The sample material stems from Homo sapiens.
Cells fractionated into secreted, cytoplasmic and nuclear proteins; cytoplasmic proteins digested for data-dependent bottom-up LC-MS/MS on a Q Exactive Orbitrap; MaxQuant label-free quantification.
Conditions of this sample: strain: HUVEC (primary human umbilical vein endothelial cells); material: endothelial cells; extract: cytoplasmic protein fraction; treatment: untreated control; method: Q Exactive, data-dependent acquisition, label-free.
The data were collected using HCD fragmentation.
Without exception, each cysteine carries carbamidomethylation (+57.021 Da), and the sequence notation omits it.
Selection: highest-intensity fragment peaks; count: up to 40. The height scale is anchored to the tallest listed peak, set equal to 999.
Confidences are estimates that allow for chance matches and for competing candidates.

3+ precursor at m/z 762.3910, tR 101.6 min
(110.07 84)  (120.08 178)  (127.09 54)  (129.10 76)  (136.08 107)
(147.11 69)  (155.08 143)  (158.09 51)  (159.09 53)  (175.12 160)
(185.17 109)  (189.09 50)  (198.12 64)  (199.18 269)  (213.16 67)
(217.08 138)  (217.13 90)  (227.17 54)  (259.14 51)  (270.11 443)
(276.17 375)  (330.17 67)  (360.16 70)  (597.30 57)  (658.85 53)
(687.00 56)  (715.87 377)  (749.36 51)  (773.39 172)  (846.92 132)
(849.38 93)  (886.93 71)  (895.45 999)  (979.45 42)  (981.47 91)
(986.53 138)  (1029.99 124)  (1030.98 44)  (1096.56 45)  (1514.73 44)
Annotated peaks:
- y16 2+, 895.45
- int PGD, 270.11
- y13 2+, 715.87
- y2, 276.17
- a2, 199.18
- immonium F, 120.08
- y14 2+, 773.39
- y1, 175.12
- int PG, 155.08
- y9, 986.53
- y15 2+, 846.92
- y19 2+, 1029.99
- y18 2+, 981.47
- y16-NH3 2+, 886.93
- int DPF, 360.16
- y19 3+, 687.00
- int PG-CO, 127.09
- b2, 227.17
- y12 2+, 658.85
- y1-NH3, 158.09
- y2-NH3, 259.14
Potential peptides:
1. ILPGDPFDNSSRPSQVVAETR, very strong
Modified residues: none; Chemical formula: C98H157N29O34; Calculated mass: 2284.1448 Da; Error: +2.8 ppm; Bond coverage: 10 of 20; Source protein: Elongation factor 2 (EEF2, P13639); Location: 819-839; Organism: Homo sapiens